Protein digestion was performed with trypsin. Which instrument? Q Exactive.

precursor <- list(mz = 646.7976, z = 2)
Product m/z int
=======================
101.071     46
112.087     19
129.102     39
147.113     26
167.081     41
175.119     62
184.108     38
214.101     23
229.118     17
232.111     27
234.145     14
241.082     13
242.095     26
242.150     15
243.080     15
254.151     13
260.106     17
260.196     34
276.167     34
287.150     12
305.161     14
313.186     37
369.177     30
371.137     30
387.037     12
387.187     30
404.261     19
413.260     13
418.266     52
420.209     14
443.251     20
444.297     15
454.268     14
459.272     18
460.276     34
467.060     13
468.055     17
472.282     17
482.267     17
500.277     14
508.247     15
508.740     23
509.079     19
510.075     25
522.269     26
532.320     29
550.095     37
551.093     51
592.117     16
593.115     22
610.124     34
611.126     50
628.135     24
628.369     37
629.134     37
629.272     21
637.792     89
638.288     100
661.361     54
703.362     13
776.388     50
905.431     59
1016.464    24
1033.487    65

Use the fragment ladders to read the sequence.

The precursor's neutral mass is 1291.581 Da, given m/z 646.7976 and charge 2+.

From the C-terminus, the y series, with water plus one proton (19.018) as its origin:
y1 175.119: +156.101 = R
y2 276.167: +101.048 = T
y3 404.261: +128.094 = K
y4 532.320: +128.059 = Q
y5 661.361: +129.041 = E
y6 776.388: +115.027 = D
y7 905.431: +129.043 = E
y8 1033.487: +128.056 = Q
Beyond the last y ion, up to the whole peptide (MH+): 259.10 = a mass that would fit C(+57.02) + V, or M + Q

Sequence with mass gaps: [259.10 Da]QEDEQKTR.

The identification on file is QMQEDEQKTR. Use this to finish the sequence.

QM weighs 259.099, for the gap of 259.10.
Total: 1291.583 Da calculated, 1291.581 Da from the precursor.

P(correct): 99%
Peak identities:
- a1, 101.071
- immonium R-NH3, 112.087
- y1, 175.119
- a2, 232.111
- b2-H2O, 242.095
- b2-NH3, 243.080
- b2, 260.106
- y2, 276.167
- b3-NH3, 371.137
- y3, 404.261
- y8-H2O^2, 508.247
- y8-NH3^2, 508.740
- y4, 532.320
- precursor-H2O^2, 637.792
- precursor-NH3^2, 638.288
- y5, 661.361
- y6, 776.388
- y7, 905.431
- y8-NH3, 1016.464
- y8, 1033.487